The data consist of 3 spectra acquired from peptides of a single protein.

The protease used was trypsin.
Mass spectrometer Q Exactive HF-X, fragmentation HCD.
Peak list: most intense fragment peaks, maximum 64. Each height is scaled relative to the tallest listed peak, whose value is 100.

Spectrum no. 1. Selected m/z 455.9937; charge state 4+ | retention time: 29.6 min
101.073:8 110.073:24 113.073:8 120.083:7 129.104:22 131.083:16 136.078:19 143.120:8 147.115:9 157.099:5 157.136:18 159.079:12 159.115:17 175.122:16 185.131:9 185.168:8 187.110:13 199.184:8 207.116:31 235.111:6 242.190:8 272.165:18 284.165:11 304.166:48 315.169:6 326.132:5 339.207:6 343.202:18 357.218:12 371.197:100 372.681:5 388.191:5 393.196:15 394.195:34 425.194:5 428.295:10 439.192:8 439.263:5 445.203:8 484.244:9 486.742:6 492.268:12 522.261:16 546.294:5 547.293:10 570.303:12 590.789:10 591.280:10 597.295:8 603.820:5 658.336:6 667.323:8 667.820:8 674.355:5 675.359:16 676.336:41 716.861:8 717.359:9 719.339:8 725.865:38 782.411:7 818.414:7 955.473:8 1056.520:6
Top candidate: VSAIVGTHTHVQTADER - confident, 99%
Fragment annotation:
101.073 8 immonium Q
110.073 24 immonium H
113.073 8 n/a
120.083 7 n/a
129.104 22 n/a
131.083 16 n/a
136.078 19 n/a
143.120 8 n/a
147.115 9 n/a
157.099 5 n/a
157.136 18 n/a
159.079 12 n/a
159.115 17 a2
175.122 16 y1
185.131 9 n/a
185.168 8 n/a
187.110 13 b2
199.184 8 n/a
207.116 31 n/a
235.111 6 n/a
242.190 8 n/a
272.165 18 int SAI
284.165 11 n/a
304.166 48 y2
315.169 6 n/a
326.132 5 n/a
339.207 6 n/a
343.202 18 n/a
357.218 12 n/a
371.197 100 n/a
372.681 5 n/a
388.191 5 n/a
393.196 15 n/a
394.195 34 n/a
425.194 5 n/a
428.295 10 n/a
439.192 8 n/a
439.263 5 n/a
445.203 8 n/a
484.244 9 y13 3+
486.742 6 n/a
492.268 12 n/a
522.261 16 n/a
546.294 5 n/a
547.293 10 n/a
570.303 12 n/a
590.789 10 n/a
591.280 10 y5
597.295 8 y10 2+
603.820 5 n/a
658.336 6 n/a
667.323 8 y12-H2O 2+
667.820 8 y12-NH3 2+
674.355 5 n/a
675.359 16 n/a
676.336 41 y12 2+
716.861 8 y13-H2O 2+
717.359 9 y13-NH3 2+
719.339 8 y6
725.865 38 y13 2+
782.411 7 y14 2+
818.414 7 y7
955.473 8 y8
1056.520 6 y9

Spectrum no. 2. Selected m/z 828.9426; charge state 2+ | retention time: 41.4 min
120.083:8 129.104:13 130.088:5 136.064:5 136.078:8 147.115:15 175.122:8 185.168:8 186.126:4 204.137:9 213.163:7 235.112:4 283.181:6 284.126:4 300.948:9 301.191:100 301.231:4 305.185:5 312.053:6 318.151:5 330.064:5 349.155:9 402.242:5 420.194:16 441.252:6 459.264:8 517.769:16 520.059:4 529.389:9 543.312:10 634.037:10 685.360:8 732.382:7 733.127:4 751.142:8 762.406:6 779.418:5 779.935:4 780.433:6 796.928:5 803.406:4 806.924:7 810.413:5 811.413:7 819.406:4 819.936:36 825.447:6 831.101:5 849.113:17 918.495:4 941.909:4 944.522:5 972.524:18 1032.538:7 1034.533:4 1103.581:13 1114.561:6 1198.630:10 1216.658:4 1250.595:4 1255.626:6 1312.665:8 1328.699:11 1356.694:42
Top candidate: C(cam)LIRPANFPEGTPGK - confident, 99%
Fragment annotation:
120.083 8 immonium F
129.104 13 y1-H2O
130.088 5 y1-NH3
136.064 5 n/a
136.078 8 n/a
147.115 15 y1
175.122 8 n/a
185.168 8 n/a
186.126 4 y2-H2O
204.137 9 y2
213.163 7 n/a
235.112 4 n/a
283.181 6 y3-H2O
284.126 4 int PEG
300.948 9 n/a
301.191 100 y3
301.231 4 n/a
305.185 5 n/a
312.053 6 n/a
318.151 5 n/a
330.064 5 n/a
349.155 9 n/a
402.242 5 y4
420.194 16 n/a
441.252 6 y5-H2O
459.264 8 y5
517.769 16 n/a
520.059 4 n/a
529.389 9 n/a
543.312 10 b4
634.037 10 n/a
685.360 8 y7
732.382 7 n/a
733.127 4 n/a
751.142 8 n/a
762.406 6 n/a
779.418 5 n/a
779.935 4 n/a
780.433 6 n/a
796.928 5 n/a
803.406 4 n/a
806.924 7 n/a
810.413 5 n/a
811.413 7 n/a
819.406 4 n/a
819.936 36 precursor-H2O 2+
825.447 6 b7
831.101 5 n/a
849.113 17 n/a
918.495 4 n/a
941.909 4 n/a
944.522 5 a8
972.524 18 b8
1032.538 7 n/a
1034.533 4 n/a
1103.581 13 n/a
1114.561 6 y11
1198.630 10 b10
1216.658 4 n/a
1250.595 4 n/a
1255.626 6 n/a
1312.665 8 n/a
1328.699 11 a12
1356.694 42 b12

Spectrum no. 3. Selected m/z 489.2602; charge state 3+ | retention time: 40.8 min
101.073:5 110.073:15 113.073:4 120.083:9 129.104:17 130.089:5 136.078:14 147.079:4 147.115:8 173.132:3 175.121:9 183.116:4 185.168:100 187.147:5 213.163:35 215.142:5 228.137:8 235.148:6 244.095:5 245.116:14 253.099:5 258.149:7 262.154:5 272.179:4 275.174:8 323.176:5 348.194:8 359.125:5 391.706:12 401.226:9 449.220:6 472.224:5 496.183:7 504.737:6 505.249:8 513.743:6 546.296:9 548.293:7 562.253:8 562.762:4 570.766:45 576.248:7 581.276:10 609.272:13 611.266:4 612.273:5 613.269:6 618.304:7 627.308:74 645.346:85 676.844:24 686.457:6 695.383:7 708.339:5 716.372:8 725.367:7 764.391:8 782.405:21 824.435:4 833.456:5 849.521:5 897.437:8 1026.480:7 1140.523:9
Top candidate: IVINEDHPFRPE - confident, 99%
Fragment annotation:
101.073 5 n/a
110.073 15 immonium H
113.073 4 n/a
120.083 9 immonium F
129.104 17 n/a
130.089 5 n/a
136.078 14 n/a
147.079 4 n/a
147.115 8 n/a
173.132 3 n/a
175.121 9 n/a
183.116 4 n/a
185.168 100 a2
187.147 5 n/a
213.163 35 b2
215.142 5 n/a
228.137 8 int IN
235.148 6 n/a
244.095 5 int NE
245.116 14 y2
253.099 5 int DH
258.149 7 n/a
262.154 5 n/a
272.179 4 n/a
275.174 8 n/a
323.176 5 y5 2+
348.194 8 n/a
359.125 5 int NED
391.706 12 y6 2+
401.226 9 n/a
449.220 6 y7 2+
472.224 5 n/a
496.183 7 int NEDH
504.737 6 y8-H2O 2+
505.249 8 n/a
513.743 6 y8 2+
546.296 9 n/a
548.293 7 y4
562.253 8 y9-NH3 2+
562.762 4 n/a
570.766 45 y9 2+
576.248 7 n/a
581.276 10 n/a
609.272 13 n/a
611.266 4 n/a
612.273 5 n/a
613.269 6 n/a
618.304 7 y10-H2O 2+
627.308 74 y10 2+
645.346 85 y5
676.844 24 y11 2+
686.457 6 n/a
695.383 7 n/a
708.339 5 n/a
716.372 8 n/a
725.367 7 n/a
764.391 8 y6-H2O
782.405 21 y6
824.435 4 n/a
833.456 5 n/a
849.521 5 n/a
897.437 8 y7
1026.480 7 y8
1140.523 9 y9

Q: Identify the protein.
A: 2'3' and 3'5' cyclic nucleotide monophosphates phosphodiesterase involved in biofilm formation (pdeB, A0A1D2KHD5, Brochothrix thermosphacta).

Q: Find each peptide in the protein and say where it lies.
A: CLIRPANFPEGTPGK (84-98), VSAIVGTHTHVQTADER (168-184), IVINEDHPFRPE (255-266).

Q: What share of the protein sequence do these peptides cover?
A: 44 of 266 residues; coverage 17%.